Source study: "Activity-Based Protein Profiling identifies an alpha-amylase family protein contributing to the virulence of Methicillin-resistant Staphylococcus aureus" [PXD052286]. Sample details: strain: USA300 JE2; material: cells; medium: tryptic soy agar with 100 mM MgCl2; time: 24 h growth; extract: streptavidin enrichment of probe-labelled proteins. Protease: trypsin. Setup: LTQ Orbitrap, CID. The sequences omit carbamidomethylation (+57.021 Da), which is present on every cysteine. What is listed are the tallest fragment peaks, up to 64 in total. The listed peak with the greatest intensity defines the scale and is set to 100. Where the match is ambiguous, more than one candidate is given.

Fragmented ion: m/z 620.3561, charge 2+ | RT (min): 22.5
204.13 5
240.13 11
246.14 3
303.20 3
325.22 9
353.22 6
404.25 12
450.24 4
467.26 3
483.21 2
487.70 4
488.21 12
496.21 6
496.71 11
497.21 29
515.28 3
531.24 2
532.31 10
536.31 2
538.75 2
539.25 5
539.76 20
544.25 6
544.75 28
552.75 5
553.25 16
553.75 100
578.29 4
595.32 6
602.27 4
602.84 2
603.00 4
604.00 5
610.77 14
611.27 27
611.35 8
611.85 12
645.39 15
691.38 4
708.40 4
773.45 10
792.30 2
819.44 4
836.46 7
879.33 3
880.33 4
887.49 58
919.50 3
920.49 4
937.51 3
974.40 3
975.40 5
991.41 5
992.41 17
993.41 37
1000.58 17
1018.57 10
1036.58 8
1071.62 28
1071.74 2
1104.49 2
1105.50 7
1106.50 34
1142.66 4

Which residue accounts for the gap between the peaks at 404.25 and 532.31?
The gap comes to 128.06. The residue that fits is glutamine (Q), residue mass 128.06.

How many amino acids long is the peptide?
Number of residues: 12.

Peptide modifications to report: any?
Nope.

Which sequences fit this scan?
  PAAINQLQTVGK	secure, 99%

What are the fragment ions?
y2: 204.13
b3: 240.13
y3: 303.20
a4: 325.22
b4: 353.22
y4: 404.25
b5-NH3: 450.24
b5: 467.26
y5-NH3: 515.28
y5: 532.31
y10++: 536.31
b6-NH3: 578.29
b6: 595.32
p-H2O++: 611.35
p-NH3++: 611.85
y6: 645.39
b7-NH3: 691.38
b7: 708.40
y7: 773.45
b8-NH3: 819.44
b8: 836.46
y8: 887.49
b9-H2O: 919.50
b9-NH3: 920.49
b9: 937.51
y9: 1000.58
b10-H2O: 1018.57
b10: 1036.58
y10: 1071.62
y11: 1142.66